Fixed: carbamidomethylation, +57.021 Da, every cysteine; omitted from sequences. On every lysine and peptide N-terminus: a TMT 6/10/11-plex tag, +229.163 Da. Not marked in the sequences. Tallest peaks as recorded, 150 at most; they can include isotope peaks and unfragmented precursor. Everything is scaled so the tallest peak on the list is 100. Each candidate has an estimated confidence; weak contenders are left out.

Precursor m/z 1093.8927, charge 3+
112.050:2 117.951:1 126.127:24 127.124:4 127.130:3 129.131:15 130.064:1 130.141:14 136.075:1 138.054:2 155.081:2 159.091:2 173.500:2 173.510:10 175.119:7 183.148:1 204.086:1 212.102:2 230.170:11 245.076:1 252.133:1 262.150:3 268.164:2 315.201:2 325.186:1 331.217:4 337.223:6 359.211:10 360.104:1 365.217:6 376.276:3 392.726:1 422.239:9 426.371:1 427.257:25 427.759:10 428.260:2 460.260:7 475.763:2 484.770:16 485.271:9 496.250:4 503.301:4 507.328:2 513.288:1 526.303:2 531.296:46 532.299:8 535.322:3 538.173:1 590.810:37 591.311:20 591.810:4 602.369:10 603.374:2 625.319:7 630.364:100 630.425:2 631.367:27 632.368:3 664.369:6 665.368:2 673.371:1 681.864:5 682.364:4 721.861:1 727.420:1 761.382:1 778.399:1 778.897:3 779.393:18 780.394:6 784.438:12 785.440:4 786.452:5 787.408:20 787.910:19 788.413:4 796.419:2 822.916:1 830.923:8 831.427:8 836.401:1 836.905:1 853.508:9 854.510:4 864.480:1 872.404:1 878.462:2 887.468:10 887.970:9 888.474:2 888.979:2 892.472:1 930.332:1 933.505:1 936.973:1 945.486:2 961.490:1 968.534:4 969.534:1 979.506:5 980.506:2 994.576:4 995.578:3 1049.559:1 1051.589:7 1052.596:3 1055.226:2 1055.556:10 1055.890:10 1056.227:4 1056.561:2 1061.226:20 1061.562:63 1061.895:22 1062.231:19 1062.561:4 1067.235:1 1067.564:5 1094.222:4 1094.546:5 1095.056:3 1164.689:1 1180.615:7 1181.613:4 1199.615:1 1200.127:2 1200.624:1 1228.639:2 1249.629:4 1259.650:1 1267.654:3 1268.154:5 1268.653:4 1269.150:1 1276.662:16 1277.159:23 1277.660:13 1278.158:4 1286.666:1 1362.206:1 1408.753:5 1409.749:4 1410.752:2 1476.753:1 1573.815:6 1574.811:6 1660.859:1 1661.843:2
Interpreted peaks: 175.119 y_1 +R | 262.150 y_2 +S | 496.250 y_4 +SF | 853.508 y_5 +K | 427.257 y_5++ | 968.534 y_6 +D | 484.770 y_6++ | 1180.615 y_8 +PD | 590.810 y_8++ | 836.401 y_12++ | 359.211 b_1 +E | 460.260 b_2 +T | 531.296 b_3 +A | 630.364 b_4 +V | 727.420 b_5 +P | 784.438 b_6 +G | 994.576 b_8 +PL | 1051.589 b_9 +G | 1164.689 b_10 +I | 1408.753 b_12 +ED | 475.763 y_6-H2O++ | 1249.629 y_9-H3PO4 | 625.319 y_9-H3PO4++ | 681.864 y_10-H3PO4++ | 1476.753 y_11-H3PO4 | 1573.815 y_12-H3PO4 | 787.408 y_12-H3PO4++ | 1660.859 y_13-H3PO4 | 830.923 y_13-H3PO4++ | 887.468 y_14-H3PO4++ | 1199.615 y_20-H3PO4++ | 1276.662 y_22-H3PO4++ | 513.288 b_3-H2O | 331.217 a_1 | 503.301 a_3 | 602.369 a_4 | 1061.226 p-H3PO4+++ | 155.081 PG internal | 212.102 PN internal | 245.076 ED internal | 252.133 PGP internal | 268.164 AVP internal | 325.186 PNL internal | 365.217 PGPL internal | 422.239 PGPLG internal | 535.322 PGPLGI internal | 230.170 cleaved tag | 126.127 reporter | 127.124 reporter | 127.130 reporter | 129.131 reporter | 130.141 reporter | 427.759 y_5++ M+1 | 428.260 y_5++ M+2 | 485.271 y_6++ M+1 | 532.299 b_3 M+1 | 591.311 y_8++ M+1 | 591.810 y_8++ M+2 | 603.374 a_4 M+1 | 631.367 b_4 M+1 | 632.368 b_4 M+2 | 682.364 y_10-H3PO4++ M+1 | 785.440 b_6 M+1 | 787.910 y_12-H3PO4++ M+1 | 788.413 y_12-H3PO4++ M+2 | 831.427 y_13-H3PO4++ M+1 | 836.905 y_12++ M+1 | 854.510 y_5 M+1 | 887.970 y_14-H3PO4++ M+1 | 888.474 y_14-H3PO4++ M+2 | 888.979 y_14-H3PO4++ M+3 | 969.534 y_6 M+1 | 995.578 b_8 M+1 | 1052.596 b_9 M+1 | 1061.562 p-H3PO4+++ M+1 | 1061.895 p-H3PO4+++ M+2 | 1062.231 p-H3PO4+++ M+3 | 1181.613 y_8 M+1 | 1200.127 y_20-H3PO4++ M+1 | 1200.624 y_20-H3PO4++ M+2 | 1277.159 y_22-H3PO4++ M+1 | 1277.660 y_22-H3PO4++ M+2 | 1278.158 y_22-H3PO4++ M+3 | 1409.749 b_12 M+1 | 1410.752 b_12 M+2 | 1574.811 y_12-H3PO4 M+1
Peptide call: ETAVPGPLGIEDISPNLS(ph)PDDKSFSR
Match probability: 0.99
Modified residues: phosphorylation on S18; Molecular formula: C135[13C]8H230N33[15N]2O50P; Theoretical neutral mass: 3278.6477 Da; Taxon: Homo sapiens; Residues the ladder does not order: P7-L8, E11-D12, I13-S14, P15-S18, P19-D20, S23-F24

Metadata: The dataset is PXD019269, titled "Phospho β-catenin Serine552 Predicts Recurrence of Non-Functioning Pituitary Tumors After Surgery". Source organism: Homo sapiens. Experimental condition: material: pituitary tumour tissue; clinical group: non-functioning pituitary tumour; extract: TiO2 phosphopeptide enrichment; tmt channels: non-invasive/non-recurrent (126), invasive (127, 129), recurrent (130); fraction: bRPLC fraction 12. Digestion enzyme: trypsin. Precursors were fragmented using HCD; instrument: LTQ Orbitrap.